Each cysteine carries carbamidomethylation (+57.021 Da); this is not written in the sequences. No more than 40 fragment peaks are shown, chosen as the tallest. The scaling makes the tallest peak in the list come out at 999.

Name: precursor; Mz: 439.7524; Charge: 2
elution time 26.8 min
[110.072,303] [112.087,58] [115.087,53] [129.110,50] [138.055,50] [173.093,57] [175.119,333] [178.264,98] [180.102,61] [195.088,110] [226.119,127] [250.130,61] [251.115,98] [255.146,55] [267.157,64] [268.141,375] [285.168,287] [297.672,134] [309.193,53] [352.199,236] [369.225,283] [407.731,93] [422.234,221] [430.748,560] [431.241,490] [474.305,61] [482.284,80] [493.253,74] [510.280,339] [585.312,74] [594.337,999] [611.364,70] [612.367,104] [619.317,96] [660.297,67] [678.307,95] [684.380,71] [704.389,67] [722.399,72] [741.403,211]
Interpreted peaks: 175.119 [y1], 369.225 [y3], 594.337 [y5], 297.672 [y5(2+)], 285.168 [b2], 510.280 [b4], 704.389 [b6], 255.146 [y2-17], 352.199 [y3-17], 267.157 [b2-18], 268.141 [b2-17], 493.253 [b4-17], 482.284 [a4], 430.748 [prec-18(2+)], 431.241 [prec-17(2+)], 226.119 [internal-PQ], 112.087 [R-17 immonium]
Shortlist:
  QRPQPPR, 70%
  other, 30%
Neutral mass: 877.490 Da

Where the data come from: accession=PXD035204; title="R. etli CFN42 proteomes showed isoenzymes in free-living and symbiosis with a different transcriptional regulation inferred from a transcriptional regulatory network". Sampled organism(s): Rhizobium etli CFN 42. Digestion was done with trypsin. Instrument: LTQ; fragmentation: HCD.